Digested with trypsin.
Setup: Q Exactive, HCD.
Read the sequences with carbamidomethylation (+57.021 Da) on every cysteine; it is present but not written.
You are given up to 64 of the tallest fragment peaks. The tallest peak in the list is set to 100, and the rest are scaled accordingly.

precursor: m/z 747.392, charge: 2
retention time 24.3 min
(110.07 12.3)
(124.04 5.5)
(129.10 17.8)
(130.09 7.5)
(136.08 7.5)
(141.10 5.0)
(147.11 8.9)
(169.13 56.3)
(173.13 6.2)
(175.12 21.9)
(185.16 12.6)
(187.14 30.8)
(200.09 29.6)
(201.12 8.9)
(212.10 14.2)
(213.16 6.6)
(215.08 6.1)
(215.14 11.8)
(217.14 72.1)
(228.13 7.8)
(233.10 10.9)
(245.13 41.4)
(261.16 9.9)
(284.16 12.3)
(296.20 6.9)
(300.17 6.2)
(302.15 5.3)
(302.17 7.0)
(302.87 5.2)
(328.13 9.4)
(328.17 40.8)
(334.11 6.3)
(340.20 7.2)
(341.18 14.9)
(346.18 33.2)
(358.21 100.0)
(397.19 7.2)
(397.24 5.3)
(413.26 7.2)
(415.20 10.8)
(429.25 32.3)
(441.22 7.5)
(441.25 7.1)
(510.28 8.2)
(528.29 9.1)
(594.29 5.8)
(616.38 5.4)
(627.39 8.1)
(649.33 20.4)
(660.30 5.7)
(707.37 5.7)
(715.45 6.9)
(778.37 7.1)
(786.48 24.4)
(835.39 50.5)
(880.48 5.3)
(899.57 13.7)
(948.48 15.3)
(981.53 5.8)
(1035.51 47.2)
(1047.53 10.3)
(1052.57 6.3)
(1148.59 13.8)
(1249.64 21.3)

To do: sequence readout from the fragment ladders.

Since the precursor at m/z 747.392 has charge 2+, its neutral mass is 1492.769 Da.

The y ions, taken from the C-terminus, build up from water plus a proton (19.018):
y1 147.11: +128.09 = K
y2 261.16: +114.05 = N
y3 358.21: +97.05 = P
y4 429.25: +71.04 = A
y6 649.33: +220.08 = a gap that may be G + Y (this step gives no order)
y7 778.37: +129.04 = E
y8 835.39: +57.02 = G
y9 948.48: +113.09 = L/I
y10 1035.51: +87.03 = S
y11 1148.59: +113.08 = L/I
y12 1249.64: +101.05 = T
Spacing between the final y ion and MH+: 244.14 = a gap that may be F + P, or L/I + M (this step gives no order)

b ions read from the N-terminal end; the starting point is a proton (1.007):
b2 245.13: +244.12 = a gap that may be F + P, or L/I + M (this step gives no order)
b3 346.18: +101.05 = T

What the steps support is [244.12 Da]TLSLGE[220.08 Da]APNK; they leave the rest open. Any L could be I.

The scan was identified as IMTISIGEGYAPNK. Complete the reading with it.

- IM: calculated 244.125, observed 244.12
- GY: calculated 220.085, observed 220.08
Its calculated mass is 1492.760 Da, and the precursor gives 1492.769.

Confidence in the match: fairly high, 90%
Ions assigned: 129.10 is y1-H2O | 130.09 is y1-NH3 | 136.08 is imm Y | 147.11 is y1 | 173.13 is internal IS-CO | 187.14 is internal TI-CO | 201.12 is internal IS | 212.10 is internal PN | 215.08 is internal MT-H2O | 215.14 is internal TI | 217.14 is a2 | 233.10 is internal MT | 245.13 is b2 | 261.16 is y2 | 284.16 is internal TIS-H2O | 302.17 is internal TIS | 328.17 is b3-H2O | 340.20 is y3-H2O | 341.18 is y3-NH3 | 346.18 is b3 | 358.21 is y3 | 429.25 is y4 | 441.25 is b4-H2O | 528.29 is b5-H2O | 649.33 is y6 | 778.37 is y7 | 835.39 is y8 | 948.48 is y9 | 1035.51 is y10 | 1148.59 is y11 | 1249.64 is y12